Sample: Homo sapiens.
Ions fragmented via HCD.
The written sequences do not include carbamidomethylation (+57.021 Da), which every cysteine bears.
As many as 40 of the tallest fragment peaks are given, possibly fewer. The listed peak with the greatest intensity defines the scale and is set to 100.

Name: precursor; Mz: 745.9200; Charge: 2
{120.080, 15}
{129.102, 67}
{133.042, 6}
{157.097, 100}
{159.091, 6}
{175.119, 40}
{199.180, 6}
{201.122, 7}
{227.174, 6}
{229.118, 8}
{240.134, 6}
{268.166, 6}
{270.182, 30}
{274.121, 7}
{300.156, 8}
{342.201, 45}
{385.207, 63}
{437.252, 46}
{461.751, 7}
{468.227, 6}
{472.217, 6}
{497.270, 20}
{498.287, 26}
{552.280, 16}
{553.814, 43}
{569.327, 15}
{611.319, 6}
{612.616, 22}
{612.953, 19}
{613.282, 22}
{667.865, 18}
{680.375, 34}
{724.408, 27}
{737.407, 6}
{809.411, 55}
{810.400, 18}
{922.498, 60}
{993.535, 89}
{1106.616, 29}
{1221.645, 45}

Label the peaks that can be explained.
y1 +R 175.12 | y3 +YV 437.25 | y4 +D 552.28 | y5 +K 680.38 | y6 +E 809.41 | y7 +L 922.50 | y7^2+ 461.75 | y8 +A 993.54 | y8^2+ 497.27 | y9 +L 1106.62 | y9^2+ 553.81 | y10 +D 1221.65 | y10^2+ 611.32 | y11^2+ +L 667.87 | b1 +[Carbamyl]-L 157.10 | b2 +L 270.18 | b3 +D 385.21 | b4 +L 498.29 | b5 +A 569.33 | a1 129.10 | precursor-NH3^2+ 737.41 | LD-CO internal 201.12 | LD internal 229.12 | DLA internal 300.16 | LDL internal 342.20

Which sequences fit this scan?
[Carbamyl]-LLDLALEKDYVR, 90%

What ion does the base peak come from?
m/z 157.097: b1, the first residue (L), charge 1+.

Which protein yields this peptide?
Pancreatic alpha-amylase (AMY2A, P04746), residues 180 to 191 (not unique: other genes encoding it, 1).

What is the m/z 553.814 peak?
m/z 553.814 is y9^2+: the last 9 residues (LALEKDYVR), charge 2+.